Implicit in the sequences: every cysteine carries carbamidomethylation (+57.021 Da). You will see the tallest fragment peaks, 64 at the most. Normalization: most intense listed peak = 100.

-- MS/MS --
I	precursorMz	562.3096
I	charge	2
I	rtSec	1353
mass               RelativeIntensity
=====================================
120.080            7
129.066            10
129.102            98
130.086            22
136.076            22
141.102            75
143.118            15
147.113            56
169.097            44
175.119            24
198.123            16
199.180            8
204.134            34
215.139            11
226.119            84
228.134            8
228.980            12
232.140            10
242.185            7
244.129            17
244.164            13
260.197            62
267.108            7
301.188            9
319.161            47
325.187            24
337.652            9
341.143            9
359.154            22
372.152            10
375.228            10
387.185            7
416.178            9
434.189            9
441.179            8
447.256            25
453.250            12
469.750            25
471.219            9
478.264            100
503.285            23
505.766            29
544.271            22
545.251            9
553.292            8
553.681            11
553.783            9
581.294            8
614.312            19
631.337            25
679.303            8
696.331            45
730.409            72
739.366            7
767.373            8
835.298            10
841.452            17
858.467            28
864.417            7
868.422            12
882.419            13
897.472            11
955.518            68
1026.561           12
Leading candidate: PAPQVQGADLK
Match probability: 99%
Mods: none
Precursor mass error: +1.2 ppm
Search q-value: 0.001
Precursor neutral mass: 1122.605 Da
Termini: one end was not made by the enzyme
Order not fixed by the main ion series: G7-A8
Fragment assignments:
129.07 int. GA
129.10 y1-H2O
130.09 y1-NH3
141.10 a2
147.11 y1
169.10 b2
198.12 int. PQ-CO
226.12 int. PQ
228.13 int. QV
242.19 y2-H2O
260.20 y2
325.19 int. PQV
372.15 int. QGAD
375.23 y3
469.75 y9-NH3^2+
478.26 y9^2+
503.29 y5
614.31 y6-NH3
631.34 y6
730.41 y7
841.45 y8-NH3
858.47 y8
864.42 b9
955.52 y9
1026.56 y10

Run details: Conditions of this sample: organism: Metallosphaera javensis; material: whole cells; treatment: none (host monoculture). The protease here was trypsin. Measured on Orbitrap Exploris 480 (HCD).